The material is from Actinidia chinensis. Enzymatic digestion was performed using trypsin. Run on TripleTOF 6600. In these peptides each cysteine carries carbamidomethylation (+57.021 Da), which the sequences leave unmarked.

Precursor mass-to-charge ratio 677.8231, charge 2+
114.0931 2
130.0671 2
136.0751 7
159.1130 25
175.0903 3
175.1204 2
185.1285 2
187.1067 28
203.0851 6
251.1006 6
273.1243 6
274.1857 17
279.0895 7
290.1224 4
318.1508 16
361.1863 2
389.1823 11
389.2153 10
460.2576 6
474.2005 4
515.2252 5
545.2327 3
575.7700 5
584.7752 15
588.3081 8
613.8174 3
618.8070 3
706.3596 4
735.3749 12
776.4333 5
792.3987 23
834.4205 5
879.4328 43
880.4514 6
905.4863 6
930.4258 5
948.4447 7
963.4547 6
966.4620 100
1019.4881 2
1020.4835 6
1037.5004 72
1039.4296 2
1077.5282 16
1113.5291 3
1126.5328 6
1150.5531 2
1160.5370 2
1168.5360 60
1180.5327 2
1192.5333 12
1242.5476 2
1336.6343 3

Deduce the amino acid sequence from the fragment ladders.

From precursor m/z 677.8231 and charge 2+, the neutral mass comes to 1353.632 Da.

y series (read from the C-terminus; start 19.018, water plus a proton):
y1 175.1204: +156.1026 = R
y2 274.1857: +99.0653 = V
y3 389.2153: +115.0296 = D
y4 460.2576: +71.0423 = A
y5 588.3081: +128.0505 = Q
y6 735.3749: +147.0668 = F
y7 792.3987: +57.0238 = G
y8 879.4328: +87.0341 = S
y9 966.4620: +87.0292 = S
y10 1037.5004: +71.0384 = A
y11 1168.5360: +131.0356 = M
Last y ion to MH+: 186.10 = a gap that could be S + V

b ladder as read from the N-terminus, with a proton (1.007) as the base:
b2 187.1067: +186.0994 = a gap that could be S + V
b3 318.1508: +131.0441 = M
b4 389.1823: +71.0315 = A
b 1180.5327: +791.3504 = an unread stretch
Interval from the last b ion to the full peptide (MH+ less H2O): 156.10 = R

These steps get as far as [gap 186.0994]MASSGFQADVR, leaving the gaps open.

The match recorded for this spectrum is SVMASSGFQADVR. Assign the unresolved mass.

186.0994 = SV (calculated 186.100)
Total: 1353.635 Da calculated, 1353.632 Da from the precursor.

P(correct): 99%
Identified fragments:
- 175.12: y1 +R
- 274.19: y2 +V
- 389.22: y3 +D
- 460.26: y4 +A
- 588.31: y5 +Q
- 735.37: y6 +F
- 792.40: y7 +G
- 879.43: y8 +S
- 966.46: y9 +S
- 1037.50: y10 +A
- 1168.54: y11 +M
- 584.78: y11²⁺
- 187.11: b2 +SV
- 318.15: b3 +M
- 389.18: b4 +A
- 1180.53: b12
- 948.44: y9-H2O
- 1019.49: y10-H2O
- 1020.48: y10-NH3
- 1150.55: y11-H2O
- 575.77: y11-H2O²⁺
- 545.23: b6-H2O
- 159.11: a2
- 175.09: internal MA-CO
- 203.09: internal MA